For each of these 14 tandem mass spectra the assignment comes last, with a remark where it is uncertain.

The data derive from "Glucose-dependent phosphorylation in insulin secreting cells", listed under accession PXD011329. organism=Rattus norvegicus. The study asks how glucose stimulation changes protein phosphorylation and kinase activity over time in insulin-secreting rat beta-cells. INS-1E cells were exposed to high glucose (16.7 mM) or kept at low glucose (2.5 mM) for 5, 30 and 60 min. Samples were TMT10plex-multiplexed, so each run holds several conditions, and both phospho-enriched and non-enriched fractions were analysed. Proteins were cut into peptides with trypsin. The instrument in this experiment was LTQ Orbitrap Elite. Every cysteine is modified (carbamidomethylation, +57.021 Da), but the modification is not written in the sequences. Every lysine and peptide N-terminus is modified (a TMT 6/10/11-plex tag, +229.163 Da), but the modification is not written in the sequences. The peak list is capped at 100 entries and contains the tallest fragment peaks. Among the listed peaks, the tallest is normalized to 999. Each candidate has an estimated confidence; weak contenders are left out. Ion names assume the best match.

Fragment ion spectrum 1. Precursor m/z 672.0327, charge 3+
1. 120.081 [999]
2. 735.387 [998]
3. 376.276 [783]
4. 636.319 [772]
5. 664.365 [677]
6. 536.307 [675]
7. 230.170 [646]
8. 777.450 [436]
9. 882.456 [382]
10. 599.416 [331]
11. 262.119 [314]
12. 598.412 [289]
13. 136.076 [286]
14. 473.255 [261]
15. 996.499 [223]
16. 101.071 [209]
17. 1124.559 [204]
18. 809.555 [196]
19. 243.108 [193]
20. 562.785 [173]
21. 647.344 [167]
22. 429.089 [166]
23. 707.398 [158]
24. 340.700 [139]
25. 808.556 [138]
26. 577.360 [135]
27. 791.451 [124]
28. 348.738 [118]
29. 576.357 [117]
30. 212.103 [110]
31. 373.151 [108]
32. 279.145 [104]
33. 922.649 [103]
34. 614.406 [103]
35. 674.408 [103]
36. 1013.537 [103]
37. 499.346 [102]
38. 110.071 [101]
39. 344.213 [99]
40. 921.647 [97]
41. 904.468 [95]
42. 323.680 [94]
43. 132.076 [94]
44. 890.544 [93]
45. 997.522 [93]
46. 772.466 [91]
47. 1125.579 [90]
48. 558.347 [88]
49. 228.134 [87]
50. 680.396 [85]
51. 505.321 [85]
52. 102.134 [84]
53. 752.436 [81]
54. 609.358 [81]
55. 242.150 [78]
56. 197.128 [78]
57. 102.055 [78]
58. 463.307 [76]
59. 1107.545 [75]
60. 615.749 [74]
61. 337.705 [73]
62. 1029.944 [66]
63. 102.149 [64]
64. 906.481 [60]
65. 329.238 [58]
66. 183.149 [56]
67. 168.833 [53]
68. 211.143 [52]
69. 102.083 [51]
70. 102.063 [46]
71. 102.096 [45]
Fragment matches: 376.28 -> y(1) +K; 536.31 -> y(2) +C; 664.37 -> y(3) +Q; 777.45 -> y(4) +L; 344.21 -> b(1) +N; 473.26 -> b(2) +E; 636.32 -> b(3) +Y; 735.39 -> b(4) +V; 882.46 -> b(5) +F; 996.50 -> b(6) +N; 1124.56 -> b(7) +Q; 647.34 -> y(3)-NH3; 242.15 -> internal-QL; 243.11 -> internal-NQ; 262.12 -> internal-FN; 101.07 -> immonium Q; 102.06 -> immonium E; 120.08 -> immonium F; 136.08 -> immonium Y; 230.17 -> cleaved tag
Best hit: NEYVFNQLLQCK
Conf.: secure
Error: +0.2 ppm
Backbone bonds with an ion: 11 of 11

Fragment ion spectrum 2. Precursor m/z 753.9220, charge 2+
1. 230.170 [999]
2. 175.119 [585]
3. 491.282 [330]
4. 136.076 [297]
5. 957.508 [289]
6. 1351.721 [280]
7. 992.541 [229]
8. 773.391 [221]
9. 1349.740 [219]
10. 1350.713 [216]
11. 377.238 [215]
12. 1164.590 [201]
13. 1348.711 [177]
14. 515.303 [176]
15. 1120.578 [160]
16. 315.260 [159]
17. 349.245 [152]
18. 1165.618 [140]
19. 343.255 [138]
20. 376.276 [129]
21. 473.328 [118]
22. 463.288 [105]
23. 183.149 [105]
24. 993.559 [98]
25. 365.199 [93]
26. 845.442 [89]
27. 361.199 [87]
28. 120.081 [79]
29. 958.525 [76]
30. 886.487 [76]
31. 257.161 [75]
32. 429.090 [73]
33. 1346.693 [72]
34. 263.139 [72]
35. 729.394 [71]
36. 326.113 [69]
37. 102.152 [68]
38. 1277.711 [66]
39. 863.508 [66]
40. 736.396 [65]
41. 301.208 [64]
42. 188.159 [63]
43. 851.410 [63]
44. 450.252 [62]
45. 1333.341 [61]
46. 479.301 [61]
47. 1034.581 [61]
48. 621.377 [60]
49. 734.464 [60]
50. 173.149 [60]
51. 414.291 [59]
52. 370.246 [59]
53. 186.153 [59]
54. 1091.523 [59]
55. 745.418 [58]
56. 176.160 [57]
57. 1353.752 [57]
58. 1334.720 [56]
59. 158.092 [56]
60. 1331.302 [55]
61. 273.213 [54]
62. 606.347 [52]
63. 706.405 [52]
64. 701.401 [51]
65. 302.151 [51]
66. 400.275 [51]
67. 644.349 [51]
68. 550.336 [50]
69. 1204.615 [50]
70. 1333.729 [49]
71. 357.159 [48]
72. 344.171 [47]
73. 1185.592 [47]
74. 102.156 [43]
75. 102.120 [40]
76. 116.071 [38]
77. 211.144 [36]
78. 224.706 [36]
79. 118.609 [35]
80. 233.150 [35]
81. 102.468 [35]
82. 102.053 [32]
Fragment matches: 175.12 -> y(1) +R; 550.34 -> y(4) +YLV; 621.38 -> y(5) +A; 734.46 -> y(6) +I; 863.51 -> y(7) +E; 992.54 -> y(8) +E; 1164.59 -> y(10) +GD; 343.26 -> b(1) +I; 400.28 -> b(2) +G; 515.30 -> b(3) +D; 644.35 -> b(4) +E; 773.39 -> b(5) +E; 886.49 -> b(6) +I; 957.51 -> b(7) +A; 1120.58 -> b(8) +Y; 158.09 -> y(1)-NH3; 257.16 -> y(2)-NH3; 370.25 -> y(3)-NH3; 315.26 -> a(1); 745.42 -> prec-NH3(2+); 136.08 -> immonium Y; 230.17 -> cleaved tag
Best hit: IGDEEIAYLVR
Conf.: secure
Error: +0.1 ppm
Backbone bonds with an ion: 9 of 10

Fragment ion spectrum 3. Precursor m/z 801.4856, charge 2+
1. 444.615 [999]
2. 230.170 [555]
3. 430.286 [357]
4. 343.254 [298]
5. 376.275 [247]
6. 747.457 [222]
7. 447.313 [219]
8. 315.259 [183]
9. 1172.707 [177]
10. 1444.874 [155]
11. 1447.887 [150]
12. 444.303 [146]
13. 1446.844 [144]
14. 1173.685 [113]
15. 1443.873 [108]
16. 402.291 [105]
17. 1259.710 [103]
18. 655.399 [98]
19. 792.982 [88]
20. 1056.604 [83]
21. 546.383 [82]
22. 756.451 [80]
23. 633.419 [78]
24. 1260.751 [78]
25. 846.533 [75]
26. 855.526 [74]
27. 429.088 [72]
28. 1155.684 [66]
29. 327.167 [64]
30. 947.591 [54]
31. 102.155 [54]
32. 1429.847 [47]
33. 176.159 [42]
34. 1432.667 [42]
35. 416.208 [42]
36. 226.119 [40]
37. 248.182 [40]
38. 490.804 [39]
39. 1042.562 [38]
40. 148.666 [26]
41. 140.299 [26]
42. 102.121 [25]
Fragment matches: 376.28 -> y(1) +K; 447.31 -> y(2) +A; 546.38 -> y(3) +V; 633.42 -> y(4) +S; 747.46 -> y(5) +N; 846.53 -> y(6) +V; 1259.71 -> y(10); 343.25 -> b(1) +L; 430.29 -> b(2) +S; 655.40 -> b(4) +PQ; 756.45 -> b(5) +T; 855.53 -> b(6) +V; 1056.60 -> b(8) +NS; 315.26 -> a(1); 402.29 -> a(2); 792.98 -> prec-NH3(2+); 226.12 -> internal-PQ; 327.17 -> internal-PQT; 230.17 -> cleaved tag
Best hit: LSPQTVNSVAK
Conf.: secure
Error: +0.8 ppm
Backbone bonds with an ion: 9 of 10

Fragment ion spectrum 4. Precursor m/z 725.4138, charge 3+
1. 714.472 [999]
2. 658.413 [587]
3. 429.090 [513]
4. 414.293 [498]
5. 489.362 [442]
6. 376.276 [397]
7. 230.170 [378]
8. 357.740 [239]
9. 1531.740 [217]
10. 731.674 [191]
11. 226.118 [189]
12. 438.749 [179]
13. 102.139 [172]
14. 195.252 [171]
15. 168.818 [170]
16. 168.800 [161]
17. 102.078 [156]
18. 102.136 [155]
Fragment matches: 376.28 -> y(1) +K; 489.36 -> y(2) +I; 414.29 -> b(2) +AI; 230.17 -> cleaved tag
Best hit: AITLAIGDGANDVNMIK
Conf.: uncertain

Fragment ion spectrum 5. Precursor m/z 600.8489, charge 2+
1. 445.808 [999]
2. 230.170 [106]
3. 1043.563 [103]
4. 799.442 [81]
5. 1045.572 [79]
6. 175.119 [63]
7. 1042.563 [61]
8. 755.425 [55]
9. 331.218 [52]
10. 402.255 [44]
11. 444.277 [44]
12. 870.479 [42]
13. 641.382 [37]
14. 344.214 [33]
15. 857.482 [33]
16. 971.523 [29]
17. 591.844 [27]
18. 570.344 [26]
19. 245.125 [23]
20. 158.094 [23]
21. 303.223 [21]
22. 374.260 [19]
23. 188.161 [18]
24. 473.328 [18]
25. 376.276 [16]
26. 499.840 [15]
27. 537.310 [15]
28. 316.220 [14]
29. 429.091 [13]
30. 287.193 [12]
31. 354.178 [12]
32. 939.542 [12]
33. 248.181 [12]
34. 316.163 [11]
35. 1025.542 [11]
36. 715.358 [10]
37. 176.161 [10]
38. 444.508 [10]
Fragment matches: 175.12 -> y(1) +R; 799.44 -> y(8); 870.48 -> y(9) +A; 331.22 -> b(1) +T; 402.26 -> b(2) +A; 570.34 -> b(4) +PA; 641.38 -> b(5) +A; 755.43 -> b(6) +N; 939.54 -> b(8) +LA; 158.09 -> y(1)-NH3; 245.13 -> y(2)-NH3; 316.16 -> y(3)-NH3; 303.22 -> a(1); 374.26 -> a(2); 591.84 -> prec-H2O(2+); 354.18 -> internal-PAAN; 230.17 -> cleaved tag
Best hit: TAPAANLASR
Conf.: secure
Error: +0.6 ppm
Backbone bonds with an ion: 7 of 9

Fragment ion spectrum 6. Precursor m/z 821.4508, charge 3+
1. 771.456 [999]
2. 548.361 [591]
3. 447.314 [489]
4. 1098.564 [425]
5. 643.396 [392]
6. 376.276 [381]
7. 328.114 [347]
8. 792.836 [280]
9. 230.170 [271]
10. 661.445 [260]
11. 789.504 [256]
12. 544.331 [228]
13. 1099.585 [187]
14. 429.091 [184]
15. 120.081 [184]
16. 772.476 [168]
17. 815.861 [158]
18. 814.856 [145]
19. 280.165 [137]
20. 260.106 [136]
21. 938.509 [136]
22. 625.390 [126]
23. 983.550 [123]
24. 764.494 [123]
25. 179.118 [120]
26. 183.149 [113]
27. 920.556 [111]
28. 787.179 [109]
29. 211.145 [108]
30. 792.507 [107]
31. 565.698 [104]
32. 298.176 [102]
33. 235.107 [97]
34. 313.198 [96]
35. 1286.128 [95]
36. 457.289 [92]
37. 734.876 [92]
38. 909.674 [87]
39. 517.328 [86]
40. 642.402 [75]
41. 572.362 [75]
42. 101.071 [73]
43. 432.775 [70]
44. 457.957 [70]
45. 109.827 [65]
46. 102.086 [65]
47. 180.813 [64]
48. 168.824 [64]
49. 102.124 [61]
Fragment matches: 376.28 -> y(1) +K; 447.31 -> y(2) +A; 548.36 -> y(3) +T; 661.45 -> y(4) +L; 789.50 -> y(5) +Q; 544.33 -> b(3) +NVT; 643.40 -> b(4) +V; 771.46 -> b(5) +Q; 1098.56 -> b(8) +PDD; 772.48 -> y(5)-NH3; 625.39 -> b(4)-H2O; 183.15 -> internal-PI-CO; 211.15 -> internal-PI; 235.11 -> internal-SF; 260.11 -> internal-MQ; 280.17 -> internal-PIS-H2O; 298.18 -> internal-PIS; 328.11 -> internal-PDD; 101.07 -> immonium Q; 120.08 -> immonium F; 230.17 -> cleaved tag
Best hit: NVTVQPDDPISFMQLTAK
Conf.: secure
Error: +0.5 ppm
Backbone bonds with an ion: 9 of 17

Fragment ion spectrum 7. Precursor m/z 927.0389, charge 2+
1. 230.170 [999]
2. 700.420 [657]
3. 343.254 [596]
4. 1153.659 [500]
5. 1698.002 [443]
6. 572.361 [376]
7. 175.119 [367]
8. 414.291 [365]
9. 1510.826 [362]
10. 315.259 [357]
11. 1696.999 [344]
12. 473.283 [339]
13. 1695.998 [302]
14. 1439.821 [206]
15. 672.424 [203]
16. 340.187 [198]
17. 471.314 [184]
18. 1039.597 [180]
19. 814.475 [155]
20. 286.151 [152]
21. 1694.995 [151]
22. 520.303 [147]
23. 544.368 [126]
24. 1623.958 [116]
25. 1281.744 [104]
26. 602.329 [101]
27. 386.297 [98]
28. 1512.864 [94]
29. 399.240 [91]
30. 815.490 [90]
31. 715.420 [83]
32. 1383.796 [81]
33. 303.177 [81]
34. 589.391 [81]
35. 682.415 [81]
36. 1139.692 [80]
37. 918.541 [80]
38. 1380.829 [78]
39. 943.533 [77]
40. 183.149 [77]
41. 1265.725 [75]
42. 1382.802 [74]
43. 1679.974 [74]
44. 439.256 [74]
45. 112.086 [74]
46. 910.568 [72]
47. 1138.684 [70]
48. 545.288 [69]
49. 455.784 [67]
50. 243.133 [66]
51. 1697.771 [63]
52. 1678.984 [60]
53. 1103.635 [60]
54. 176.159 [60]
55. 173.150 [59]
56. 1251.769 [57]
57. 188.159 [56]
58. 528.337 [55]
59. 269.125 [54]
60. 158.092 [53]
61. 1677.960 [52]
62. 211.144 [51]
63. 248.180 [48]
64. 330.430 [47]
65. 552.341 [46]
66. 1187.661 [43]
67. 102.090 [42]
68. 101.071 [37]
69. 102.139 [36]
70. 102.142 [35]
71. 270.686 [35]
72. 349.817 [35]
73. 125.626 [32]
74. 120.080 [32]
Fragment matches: 175.12 -> y(1) +R; 303.18 -> y(2) +Q; 473.28 -> y(4) +AV; 602.33 -> y(5) +E; 715.42 -> y(6) +L; 814.48 -> y(7) +V; 943.53 -> y(8) +E; 1153.66 -> y(10) +PL; 1510.83 -> y(14); 343.25 -> b(1) +L; 414.29 -> b(2) +A; 471.31 -> b(3) +G; 572.36 -> b(4) +T; 700.42 -> b(5) +Q; 910.57 -> b(7) +PL; 1039.60 -> b(8) +E; 1138.68 -> b(9) +V; 1251.77 -> b(10) +L; 1678.98 -> b(14); 158.09 -> y(1)-NH3; 286.15 -> y(2)-NH3; 682.42 -> b(5)-H2O; 315.26 -> a(1); 386.30 -> a(2); 544.37 -> a(4); 672.42 -> a(5); 918.54 -> prec-NH3(2+); 183.15 -> internal-PL-CO; 211.14 -> internal-PL; 243.13 -> internal-LE; 340.19 -> internal-PLE; 439.26 -> internal-PLEV; 552.34 -> internal-PLEVL; 101.07 -> immonium Q; 112.09 -> immonium R-NH3; 230.17 -> cleaved tag; 1139.69 -> b(9) M+1; 1679.97 -> b(14) M+1
Best hit: LAGTQPLEVLEAVQR
Conf.: secure
Error: +0.6 ppm
Backbone bonds with an ion: 12 of 14

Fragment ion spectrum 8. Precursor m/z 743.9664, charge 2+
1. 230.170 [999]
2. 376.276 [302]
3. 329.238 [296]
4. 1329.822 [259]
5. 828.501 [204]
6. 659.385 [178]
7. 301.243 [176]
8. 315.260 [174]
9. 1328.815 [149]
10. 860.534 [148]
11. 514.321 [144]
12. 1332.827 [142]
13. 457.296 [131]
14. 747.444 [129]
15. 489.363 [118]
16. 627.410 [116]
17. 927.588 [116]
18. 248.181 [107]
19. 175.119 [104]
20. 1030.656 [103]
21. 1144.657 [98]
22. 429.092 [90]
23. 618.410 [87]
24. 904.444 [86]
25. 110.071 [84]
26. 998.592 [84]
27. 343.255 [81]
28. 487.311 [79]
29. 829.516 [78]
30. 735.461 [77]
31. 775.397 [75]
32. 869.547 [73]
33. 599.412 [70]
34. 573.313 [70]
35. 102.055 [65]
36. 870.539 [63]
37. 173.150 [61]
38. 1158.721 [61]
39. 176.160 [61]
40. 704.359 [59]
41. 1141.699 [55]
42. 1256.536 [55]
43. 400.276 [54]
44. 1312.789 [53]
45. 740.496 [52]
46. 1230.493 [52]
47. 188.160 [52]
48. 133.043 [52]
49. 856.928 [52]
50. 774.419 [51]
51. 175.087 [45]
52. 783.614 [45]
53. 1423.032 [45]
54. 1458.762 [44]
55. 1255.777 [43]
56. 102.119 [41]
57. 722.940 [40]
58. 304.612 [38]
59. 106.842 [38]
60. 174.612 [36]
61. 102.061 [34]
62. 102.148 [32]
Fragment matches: 376.28 -> y(1) +K; 489.36 -> y(2) +L; 618.41 -> y(3) +E; 747.44 -> y(4) +E; 860.53 -> y(5) +L; 487.31 -> y(6)(2+) +I; 329.24 -> b(1) +V; 457.30 -> b(2) +Q; 514.32 -> b(3) +G; 627.41 -> b(4) +I; 740.50 -> b(5) +L; 301.24 -> a(1); 599.41 -> a(4); 735.46 -> prec-NH3(2+); 102.06 -> immonium E; 230.17 -> cleaved tag
Best hit: VQGILEELK
Conf.: secure
Error: +0.7 ppm
Backbone bonds with an ion: 8 of 8

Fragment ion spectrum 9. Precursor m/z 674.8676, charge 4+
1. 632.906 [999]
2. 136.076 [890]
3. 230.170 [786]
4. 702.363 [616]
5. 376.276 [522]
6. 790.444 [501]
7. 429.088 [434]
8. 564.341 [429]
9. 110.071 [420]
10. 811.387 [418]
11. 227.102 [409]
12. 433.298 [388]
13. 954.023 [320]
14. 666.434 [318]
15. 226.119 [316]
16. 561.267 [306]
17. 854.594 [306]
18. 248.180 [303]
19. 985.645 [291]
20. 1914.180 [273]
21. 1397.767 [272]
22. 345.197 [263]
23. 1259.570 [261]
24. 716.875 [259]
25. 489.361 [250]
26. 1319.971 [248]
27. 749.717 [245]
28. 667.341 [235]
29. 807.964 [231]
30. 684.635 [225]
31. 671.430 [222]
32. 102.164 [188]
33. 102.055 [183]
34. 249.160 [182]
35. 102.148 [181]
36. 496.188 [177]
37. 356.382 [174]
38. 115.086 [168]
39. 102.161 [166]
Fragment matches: 376.28 -> y(1) +K; 433.30 -> y(2) +G; 564.34 -> y(3) +M; 790.44 -> y(5) +PE; 702.36 -> b(5); 807.96 -> b(11)(2+); 954.02 -> b(13)(2+) +YE; 671.43 -> internal-EALK; 102.06 -> immonium E; 136.08 -> immonium Y; 230.17 -> cleaved tag
Best hit: NAESAIEALKEYEPEMGK
Conf.: probable
Error: +2.4 ppm
Backbone bonds with an ion: 6 of 17

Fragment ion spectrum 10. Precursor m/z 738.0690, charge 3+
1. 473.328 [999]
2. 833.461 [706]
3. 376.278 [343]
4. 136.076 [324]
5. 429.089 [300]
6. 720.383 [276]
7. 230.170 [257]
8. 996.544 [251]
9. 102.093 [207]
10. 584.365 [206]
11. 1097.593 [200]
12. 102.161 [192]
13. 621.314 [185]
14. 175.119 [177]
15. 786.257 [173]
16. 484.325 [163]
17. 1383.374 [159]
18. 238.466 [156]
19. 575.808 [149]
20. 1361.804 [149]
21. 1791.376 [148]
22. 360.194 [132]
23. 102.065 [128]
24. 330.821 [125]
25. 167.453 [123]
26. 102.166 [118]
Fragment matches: 376.28 -> y(1) +K; 473.33 -> y(2) +P; 621.31 -> b(3) +FDE; 720.38 -> b(4) +V; 833.46 -> b(5) +L; 996.54 -> b(6) +Y; 1097.59 -> b(7) +T; 584.37 -> y(3)-NH3; 136.08 -> immonium Y; 230.17 -> cleaved tag
Best hit: FDEVLYTASQDLQPK
Conf.: probable
Error: +1.0 ppm
Backbone bonds with an ion: 7 of 14

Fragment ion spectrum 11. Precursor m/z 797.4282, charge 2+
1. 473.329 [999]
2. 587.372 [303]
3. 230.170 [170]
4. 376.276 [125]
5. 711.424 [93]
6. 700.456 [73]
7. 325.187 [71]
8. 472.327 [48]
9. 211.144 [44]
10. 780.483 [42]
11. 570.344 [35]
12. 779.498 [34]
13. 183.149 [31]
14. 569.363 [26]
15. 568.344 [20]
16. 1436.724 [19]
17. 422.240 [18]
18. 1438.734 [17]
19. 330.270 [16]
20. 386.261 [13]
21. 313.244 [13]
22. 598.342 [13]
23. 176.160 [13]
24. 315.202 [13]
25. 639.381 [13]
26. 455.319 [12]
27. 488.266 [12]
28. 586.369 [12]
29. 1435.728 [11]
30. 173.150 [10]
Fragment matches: 488.27 -> b(3) +SGN; 230.17 -> cleaved tag
Best hit: SGNVTTVMETIGR
Conf.: uncertain

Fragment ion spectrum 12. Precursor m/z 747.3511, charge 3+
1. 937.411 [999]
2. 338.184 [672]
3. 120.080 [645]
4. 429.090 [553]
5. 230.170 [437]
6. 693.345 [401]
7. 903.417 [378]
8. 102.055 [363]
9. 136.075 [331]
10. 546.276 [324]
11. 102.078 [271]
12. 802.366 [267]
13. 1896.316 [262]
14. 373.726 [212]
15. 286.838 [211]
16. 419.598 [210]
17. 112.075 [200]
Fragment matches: 338.18 -> y(2) +YR; 802.37 -> y(6); 903.42 -> y(7) +T; 546.28 -> b(4); 693.35 -> b(5) +F; 937.41 -> b(7) +ED; 102.06 -> immonium E; 120.08 -> immonium F; 136.08 -> immonium Y; 230.17 -> cleaved tag
Best hit: GDGSFEDISSITMFADYR
Conf.: probable
Error: +0.4 ppm
Backbone bonds with an ion: 6 of 17

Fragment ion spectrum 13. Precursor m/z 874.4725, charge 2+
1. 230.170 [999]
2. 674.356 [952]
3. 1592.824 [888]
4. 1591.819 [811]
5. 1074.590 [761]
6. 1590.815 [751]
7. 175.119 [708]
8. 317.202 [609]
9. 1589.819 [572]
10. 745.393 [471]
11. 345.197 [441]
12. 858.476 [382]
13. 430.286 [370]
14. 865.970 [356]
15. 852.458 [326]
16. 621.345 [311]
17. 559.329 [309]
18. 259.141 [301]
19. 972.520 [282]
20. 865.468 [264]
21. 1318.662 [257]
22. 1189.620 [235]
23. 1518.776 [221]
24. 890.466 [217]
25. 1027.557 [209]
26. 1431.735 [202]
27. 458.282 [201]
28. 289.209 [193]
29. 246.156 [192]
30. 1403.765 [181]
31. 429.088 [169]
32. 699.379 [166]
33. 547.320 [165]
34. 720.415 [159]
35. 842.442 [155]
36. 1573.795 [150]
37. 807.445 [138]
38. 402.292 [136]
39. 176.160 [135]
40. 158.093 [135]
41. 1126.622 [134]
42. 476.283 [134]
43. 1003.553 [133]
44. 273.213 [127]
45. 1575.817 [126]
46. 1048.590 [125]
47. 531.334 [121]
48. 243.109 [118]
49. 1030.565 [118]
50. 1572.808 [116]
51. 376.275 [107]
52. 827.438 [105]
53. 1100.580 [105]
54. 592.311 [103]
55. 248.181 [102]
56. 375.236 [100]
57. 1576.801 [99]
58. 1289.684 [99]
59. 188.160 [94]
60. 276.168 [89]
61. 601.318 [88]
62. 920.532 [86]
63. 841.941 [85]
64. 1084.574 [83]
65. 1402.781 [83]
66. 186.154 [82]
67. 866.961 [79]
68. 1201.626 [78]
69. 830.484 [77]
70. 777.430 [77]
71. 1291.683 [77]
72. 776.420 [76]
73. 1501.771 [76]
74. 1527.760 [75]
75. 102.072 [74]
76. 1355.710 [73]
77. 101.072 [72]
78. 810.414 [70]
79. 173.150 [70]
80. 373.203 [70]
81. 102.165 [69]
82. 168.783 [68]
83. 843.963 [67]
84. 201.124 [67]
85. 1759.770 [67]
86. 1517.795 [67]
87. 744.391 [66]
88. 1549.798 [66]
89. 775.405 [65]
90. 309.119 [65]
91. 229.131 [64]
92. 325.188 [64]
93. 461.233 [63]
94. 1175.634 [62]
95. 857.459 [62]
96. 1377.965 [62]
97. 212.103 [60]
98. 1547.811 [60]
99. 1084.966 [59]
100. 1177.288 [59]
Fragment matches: 175.12 -> y(1) +R; 276.17 -> y(2) +T; 375.24 -> y(3) +V; 476.28 -> y(4) +T; 547.32 -> y(5) +A; 776.42 -> y(7) +QT; 890.47 -> y(8) +N; 1003.55 -> y(9) +L; 1074.59 -> y(10) +A; 1189.62 -> y(11) +D; 1318.66 -> y(12) +E; 1431.74 -> y(13) +L; 317.20 -> b(1) +S; 430.29 -> b(2) +L; 559.33 -> b(3) +E; 674.36 -> b(4) +D; 745.39 -> b(5) +A; 858.48 -> b(6) +L; 972.52 -> b(7) +N; 1100.58 -> b(8) +Q; 1201.63 -> b(9) +T; 158.09 -> y(1)-NH3; 259.14 -> y(2)-NH3; 1355.71 -> b(11)-H2O; 289.21 -> a(1); 402.29 -> a(2); 531.33 -> a(3); 830.48 -> a(6); 865.47 -> prec-H2O(2+); 201.12 -> internal-TV; 243.11 -> internal-NQ; 101.07 -> immonium Q; 230.17 -> cleaved tag; 777.43 -> y(7) M+1; 865.97 -> prec-H2O(2+) M+1
Best hit: SLEDALNQTATVTR
Conf.: secure
Error: -0.6 ppm
Backbone bonds with an ion: 13 of 13

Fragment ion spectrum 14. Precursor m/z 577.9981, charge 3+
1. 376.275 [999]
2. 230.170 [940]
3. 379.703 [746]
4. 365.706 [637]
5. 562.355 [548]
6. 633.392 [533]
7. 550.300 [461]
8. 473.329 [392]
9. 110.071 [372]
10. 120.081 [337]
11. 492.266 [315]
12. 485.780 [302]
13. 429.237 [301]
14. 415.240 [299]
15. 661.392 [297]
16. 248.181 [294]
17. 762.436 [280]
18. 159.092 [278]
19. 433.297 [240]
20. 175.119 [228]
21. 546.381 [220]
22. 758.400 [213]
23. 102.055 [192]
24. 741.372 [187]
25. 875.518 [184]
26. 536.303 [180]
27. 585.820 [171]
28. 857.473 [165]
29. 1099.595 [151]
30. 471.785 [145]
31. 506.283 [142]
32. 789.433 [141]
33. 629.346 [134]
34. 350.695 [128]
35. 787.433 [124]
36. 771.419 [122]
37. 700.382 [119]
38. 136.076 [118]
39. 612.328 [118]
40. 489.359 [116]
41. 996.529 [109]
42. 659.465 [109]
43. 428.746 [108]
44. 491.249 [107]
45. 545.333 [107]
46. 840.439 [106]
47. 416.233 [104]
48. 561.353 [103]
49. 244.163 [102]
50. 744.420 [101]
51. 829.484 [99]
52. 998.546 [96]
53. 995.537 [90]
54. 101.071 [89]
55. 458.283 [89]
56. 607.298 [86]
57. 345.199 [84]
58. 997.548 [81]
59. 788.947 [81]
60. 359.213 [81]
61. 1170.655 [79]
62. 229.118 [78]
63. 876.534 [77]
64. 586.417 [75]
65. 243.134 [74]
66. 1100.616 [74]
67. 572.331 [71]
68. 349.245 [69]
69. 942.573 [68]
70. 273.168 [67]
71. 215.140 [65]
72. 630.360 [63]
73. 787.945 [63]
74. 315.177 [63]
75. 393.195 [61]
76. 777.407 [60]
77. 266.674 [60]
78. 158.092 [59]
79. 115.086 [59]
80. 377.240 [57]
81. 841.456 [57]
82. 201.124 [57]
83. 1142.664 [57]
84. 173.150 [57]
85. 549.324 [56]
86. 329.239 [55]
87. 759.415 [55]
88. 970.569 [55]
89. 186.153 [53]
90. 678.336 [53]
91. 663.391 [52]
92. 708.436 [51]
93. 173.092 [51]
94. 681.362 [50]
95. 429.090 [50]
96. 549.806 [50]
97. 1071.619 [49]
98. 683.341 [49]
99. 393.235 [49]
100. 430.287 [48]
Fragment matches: 376.28 -> y(1) +K; 562.36 -> y(2) +W; 633.39 -> y(3) +A; 762.44 -> y(4) +E; 875.52 -> y(5) +L; 758.40 -> b(4); 379.70 -> b(4)(2+); 857.47 -> b(5) +V; 429.24 -> b(5)(2+); 485.78 -> b(6)(2+) +L; 1099.60 -> b(7) +E; 550.30 -> b(7)(2+); 585.82 -> b(8)(2+) +A; 545.33 -> y(2)-NH3; 273.17 -> y(2)-NH3(2+); 744.42 -> y(4)-H2O; 612.33 -> b(3)-NH3; 741.37 -> b(4)-NH3; 840.44 -> b(5)-NH3; 102.06 -> immonium E; 159.09 -> immonium W; 230.17 -> cleaved tag
Best hit: RENEVLEAWK
Conf.: secure
Error: +0.2 ppm
Backbone bonds with an ion: 6 of 9